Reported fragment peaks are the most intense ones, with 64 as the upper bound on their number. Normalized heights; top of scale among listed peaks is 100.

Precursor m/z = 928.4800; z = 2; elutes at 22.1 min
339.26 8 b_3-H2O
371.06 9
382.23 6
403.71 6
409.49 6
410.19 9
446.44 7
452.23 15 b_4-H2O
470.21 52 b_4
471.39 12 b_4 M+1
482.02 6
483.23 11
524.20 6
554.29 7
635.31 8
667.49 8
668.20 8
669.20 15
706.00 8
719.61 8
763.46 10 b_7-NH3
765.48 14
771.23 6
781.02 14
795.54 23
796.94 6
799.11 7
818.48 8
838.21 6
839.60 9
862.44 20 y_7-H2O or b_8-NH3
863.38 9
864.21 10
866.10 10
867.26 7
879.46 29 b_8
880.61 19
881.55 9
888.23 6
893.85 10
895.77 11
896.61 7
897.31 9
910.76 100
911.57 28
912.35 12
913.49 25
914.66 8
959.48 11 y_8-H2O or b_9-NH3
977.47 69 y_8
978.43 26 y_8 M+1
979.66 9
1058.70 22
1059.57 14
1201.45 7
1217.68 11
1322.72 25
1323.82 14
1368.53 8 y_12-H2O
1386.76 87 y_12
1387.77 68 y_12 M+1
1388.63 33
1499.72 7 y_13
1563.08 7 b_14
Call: KEVIPVNVPEAQEEM[Oxidation]K
How sure: probable
Alternative assignments: n/a
Modified residues: oxidation on M15
Elemental formula: C80H134N20O28S
Monoisotopic mass: 1854.9397 Da
Precursor mass error: +3.1 ppm
Matched intensity: 40%
Backbone bonds with an ion: 4 of 15
Order not fixed by the main ion series: K1-V3, P5-V8, P9-E14, M15-K16

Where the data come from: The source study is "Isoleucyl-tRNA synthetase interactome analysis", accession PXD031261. This sample is of Homo sapiens origin. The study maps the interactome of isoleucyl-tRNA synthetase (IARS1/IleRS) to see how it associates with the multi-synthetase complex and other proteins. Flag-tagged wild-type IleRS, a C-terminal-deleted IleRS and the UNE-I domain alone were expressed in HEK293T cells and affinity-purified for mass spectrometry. Experimental condition: strain: HEK293T; material: cells; extract: anti-Flag affinity purification eluate, in-gel tryptic digest. enzyme=trypsin. MS/MS on Orbitrap Fusion Lumos, fragmentation by CID. Fragment tolerance: 0.5 m/z.